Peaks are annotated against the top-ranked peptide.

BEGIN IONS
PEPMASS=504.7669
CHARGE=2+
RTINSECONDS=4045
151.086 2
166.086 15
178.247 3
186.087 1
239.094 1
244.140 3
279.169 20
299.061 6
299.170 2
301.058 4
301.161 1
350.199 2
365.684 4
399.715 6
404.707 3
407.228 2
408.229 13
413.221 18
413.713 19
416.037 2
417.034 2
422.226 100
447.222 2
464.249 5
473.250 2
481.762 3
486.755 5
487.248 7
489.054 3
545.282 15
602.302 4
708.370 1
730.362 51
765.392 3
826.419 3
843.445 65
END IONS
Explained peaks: 166.086 (y1); 186.087 (int. GQ); 244.140 (b2); 279.169 (y2); 299.170 (int. GQI); 301.161 (b3); 365.684 (b7^2+); 407.228 (y3); 413.221 (b8-H2O^2+); 413.713 (b8-NH3^2+); 422.226 (b8^2+); 447.222 (y4-NH3); 464.249 (y4); 545.282 (b5); 602.302 (b6); 708.370 (y6); 730.362 (b7); 765.392 (y7); 826.419 (b8-NH3); 843.445 (b8)
Match: RSGPFGQIF
Confidence: more likely than not, 65%
Next best: RSGPFGQLF [less likely, 35%]
I/L variants: identical fragment masses.
Precursor neutral mass: 1007.519 Da

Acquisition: Species of origin: Homo sapiens. The sample: material: CD34-enriched hematopoietic progenitor cells from mobilized blood; clinical group: benign (no hematological malignancy); extract: HLA class I peptides (W6/32 immunoaffinity); method: nano-LC-MS/MS, Orbitrap Fusion Lumos, CID, positive. The workflow contained no protease digestion step. Fragmented by CID.